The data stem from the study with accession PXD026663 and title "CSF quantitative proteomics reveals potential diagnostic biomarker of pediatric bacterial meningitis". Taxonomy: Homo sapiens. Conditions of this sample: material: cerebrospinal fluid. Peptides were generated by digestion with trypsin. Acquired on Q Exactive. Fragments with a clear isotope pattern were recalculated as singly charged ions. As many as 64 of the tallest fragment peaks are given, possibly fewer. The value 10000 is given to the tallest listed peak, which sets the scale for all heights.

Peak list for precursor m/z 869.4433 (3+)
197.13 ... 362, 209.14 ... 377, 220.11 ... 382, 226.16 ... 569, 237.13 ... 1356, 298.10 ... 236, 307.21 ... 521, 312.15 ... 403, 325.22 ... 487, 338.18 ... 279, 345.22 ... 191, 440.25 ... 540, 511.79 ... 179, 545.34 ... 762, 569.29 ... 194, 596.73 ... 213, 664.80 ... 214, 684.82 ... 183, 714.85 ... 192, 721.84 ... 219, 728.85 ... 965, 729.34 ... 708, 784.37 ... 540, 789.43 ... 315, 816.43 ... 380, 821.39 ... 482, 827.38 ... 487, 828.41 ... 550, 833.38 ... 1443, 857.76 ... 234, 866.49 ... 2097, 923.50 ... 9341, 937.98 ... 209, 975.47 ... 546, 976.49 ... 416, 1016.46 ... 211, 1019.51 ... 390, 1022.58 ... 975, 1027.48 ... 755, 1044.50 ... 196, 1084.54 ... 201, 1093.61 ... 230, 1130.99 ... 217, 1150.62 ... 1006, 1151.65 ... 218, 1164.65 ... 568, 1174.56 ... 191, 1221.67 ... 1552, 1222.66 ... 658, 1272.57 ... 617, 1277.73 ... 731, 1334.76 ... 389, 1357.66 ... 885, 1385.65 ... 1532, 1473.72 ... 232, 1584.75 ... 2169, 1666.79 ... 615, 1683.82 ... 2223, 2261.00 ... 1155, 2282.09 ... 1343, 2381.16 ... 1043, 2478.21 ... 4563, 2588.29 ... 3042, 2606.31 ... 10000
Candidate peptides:
1. KPVDEYKDC[Carbamidomethyl]HLAQVPSH[Carbamidomethyl]TVVAR - 70%
2. something else - 30%
Precursor neutral mass: 2605.308 Da
Labelled peaks: 197.13 -> int PV, 226.16 -> b2, 298.10 -> int C[Carbamidomethyl]H, 307.21 -> b3-H2O, 312.15 -> int PVD, 325.22 -> b3, 345.22 -> y3, 440.25 -> b4, 511.79 -> y9(2+), 545.34 -> y5, 569.29 -> b5, 684.82 -> b11-NH3(2+), 728.85 -> b12(2+), 784.37 -> b13-NH3(2+), 816.43 -> y14(2+), 923.50 -> y8, 937.98 -> y16(2+), 975.47 -> b8, 1019.51 -> y17(2+), 1022.58 -> y9, 1150.62 -> y10, 1221.67 -> y11, 1272.57 -> b10, 1334.76 -> y12, 1357.66 -> a11, 1385.65 -> b11, 1584.75 -> b13, 1666.79 -> b14-NH3, 1683.82 -> b14, 2282.09 -> y19, 2381.16 -> y20, 2478.21 -> y21, 2606.31 -> precursor